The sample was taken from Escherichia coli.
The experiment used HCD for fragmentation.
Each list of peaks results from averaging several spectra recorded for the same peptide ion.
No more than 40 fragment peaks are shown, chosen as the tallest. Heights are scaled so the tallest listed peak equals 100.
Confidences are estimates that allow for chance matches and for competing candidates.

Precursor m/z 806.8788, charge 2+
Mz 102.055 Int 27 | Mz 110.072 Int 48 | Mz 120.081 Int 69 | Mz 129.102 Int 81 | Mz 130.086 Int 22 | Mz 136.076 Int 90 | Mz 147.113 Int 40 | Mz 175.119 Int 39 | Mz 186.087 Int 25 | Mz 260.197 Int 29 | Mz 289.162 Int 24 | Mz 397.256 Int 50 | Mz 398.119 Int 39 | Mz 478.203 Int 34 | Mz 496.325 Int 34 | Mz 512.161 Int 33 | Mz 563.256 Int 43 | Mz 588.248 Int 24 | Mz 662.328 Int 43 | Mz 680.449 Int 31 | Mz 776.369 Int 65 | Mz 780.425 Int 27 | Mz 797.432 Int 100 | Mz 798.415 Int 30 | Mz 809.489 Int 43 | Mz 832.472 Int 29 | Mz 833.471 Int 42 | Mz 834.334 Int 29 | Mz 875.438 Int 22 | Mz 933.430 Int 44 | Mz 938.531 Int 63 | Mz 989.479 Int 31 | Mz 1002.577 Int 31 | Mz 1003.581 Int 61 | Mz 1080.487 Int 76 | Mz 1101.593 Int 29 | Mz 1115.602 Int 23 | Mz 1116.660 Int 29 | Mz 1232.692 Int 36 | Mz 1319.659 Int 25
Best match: FANSLFVNNWD[Oxidation]NR, 90%
Mods: oxidation on D11; Molecular formula: C72H101N21O22; Cleavages seen: 3 of 12; From protein: Glucose-6-phosphate 1-dehydrogenase (zwf, P0AC53); Location: 192-204
What each peak is: {"immonium F": 120.081, "y1": 175.119, "y2": 289.162, "y4-H2O": 588.248, "b6-H2O": 662.328, "b8-H2O": 875.438, "b9-H2O": 989.479, "y8": 1080.487}